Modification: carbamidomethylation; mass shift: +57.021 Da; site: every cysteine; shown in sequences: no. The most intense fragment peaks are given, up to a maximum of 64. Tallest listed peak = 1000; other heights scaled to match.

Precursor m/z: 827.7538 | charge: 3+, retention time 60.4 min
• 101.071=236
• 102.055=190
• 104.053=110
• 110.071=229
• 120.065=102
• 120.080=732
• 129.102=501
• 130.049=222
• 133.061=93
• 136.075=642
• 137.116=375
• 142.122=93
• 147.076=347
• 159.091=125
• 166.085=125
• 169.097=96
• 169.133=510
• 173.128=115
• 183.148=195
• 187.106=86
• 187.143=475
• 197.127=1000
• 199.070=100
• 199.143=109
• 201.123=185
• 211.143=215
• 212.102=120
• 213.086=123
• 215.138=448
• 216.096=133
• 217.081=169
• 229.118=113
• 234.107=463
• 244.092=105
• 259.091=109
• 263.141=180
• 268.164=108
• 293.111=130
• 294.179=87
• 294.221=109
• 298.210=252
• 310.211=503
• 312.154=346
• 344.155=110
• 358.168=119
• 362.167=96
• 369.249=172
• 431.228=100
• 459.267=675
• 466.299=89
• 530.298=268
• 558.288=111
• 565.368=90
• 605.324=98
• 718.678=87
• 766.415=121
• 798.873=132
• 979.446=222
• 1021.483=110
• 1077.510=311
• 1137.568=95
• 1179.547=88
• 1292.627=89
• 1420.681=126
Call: ITLPVDFVTADKFDENAKTGQAT 90%
Formula: C110H173N27O38; Calculated mass: 2480.2435 Da; Error: -1.6 ppm; Explained intensity: 38%; Protein match: Phosphoglycerate kinase 1 (PGK1, P00558); Residues: 280-302; Species: Homo sapiens; Observed mass: 2480.240 Da; Order taken from the database: I1-T2, P4-V5, D6-V8, T9-A17, K18-A22
Labelled peaks:
101.071,Q immonium
102.055,y_1-H2O
120.065,y_1
120.080,F immonium
187.143,a_2
197.127,b_2-H2O
215.138,b_2
310.211,b_3-H2O
312.154,int PVD
358.168,y_4-H2O
362.167,int VDF
558.288,int PVDFV
605.324,y_6
718.678,y_20+++
798.873,y_15++
979.446,y_18++
1077.510,y_20++
1137.568,b_21-NH3++
1292.627,y_12-NH3

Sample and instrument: Sample source (organism): Homo sapiens. Recorded for this sample: material: cell lysate; method: SILAC, Q Exactive; silac pair: MCF-10A vs MCF-7. The data were collected using HCD fragmentation.